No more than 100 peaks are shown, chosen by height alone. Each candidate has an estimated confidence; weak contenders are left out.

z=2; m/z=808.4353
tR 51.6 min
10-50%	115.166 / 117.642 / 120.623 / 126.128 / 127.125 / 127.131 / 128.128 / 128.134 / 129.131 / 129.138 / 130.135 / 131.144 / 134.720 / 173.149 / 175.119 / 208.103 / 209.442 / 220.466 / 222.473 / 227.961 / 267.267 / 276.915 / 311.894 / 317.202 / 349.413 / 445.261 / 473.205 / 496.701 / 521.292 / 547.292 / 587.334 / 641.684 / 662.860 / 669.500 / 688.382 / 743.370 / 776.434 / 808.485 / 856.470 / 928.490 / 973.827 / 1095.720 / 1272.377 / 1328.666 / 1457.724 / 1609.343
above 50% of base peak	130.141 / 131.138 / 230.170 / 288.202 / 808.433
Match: (tmt)-SQAATPAPPYDLR
Probability: 0.99
PTMs: a TMT 6/10/11-plex tag on the N-terminus
Calculated monoisotopic mass: 1614.8569 Da
Intensity explained: 69%
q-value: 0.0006
Species: Drosophila melanogaster
Neutral mass: 1614.856 Da
Residues whose order the peaks leave open: P6-A7, P8-D11
Peak labels:
131.14  tag reporter
288.20  y(2)
230.17  tag ion
130.14  tag reporter
808.43  prec++
129.13  tag reporter
688.38  b(5)
126.13  tag reporter
128.13  tag reporter
131.14  tag reporter
130.14  tag reporter
127.13  tag reporter
317.20  b(1)
473.21  int(PPYD)
127.13  tag reporter
928.49  y(8)
445.26  b(2)
175.12  y(1)
587.33  b(4)
128.13  tag reporter
856.47  b(7)
129.14  tag reporter
743.37  y(6)-NH3
1328.67  b(11)

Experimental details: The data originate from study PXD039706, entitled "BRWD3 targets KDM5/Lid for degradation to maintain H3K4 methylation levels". organism=Drosophila melanogaster. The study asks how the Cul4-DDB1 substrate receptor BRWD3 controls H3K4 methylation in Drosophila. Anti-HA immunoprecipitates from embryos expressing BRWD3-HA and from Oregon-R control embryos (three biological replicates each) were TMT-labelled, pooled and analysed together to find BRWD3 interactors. Conditions of this sample: material: embryos; time: 18-24 h after egg laying; extract: anti-HA immunoprecipitation; mixed conditions: BRWD3-HA IP and Oregon-R control IP, 3 replicates each. The protein sample was treated with trypsin for digestion. Data were collected with HCD fragmentation on Orbitrap Fusion.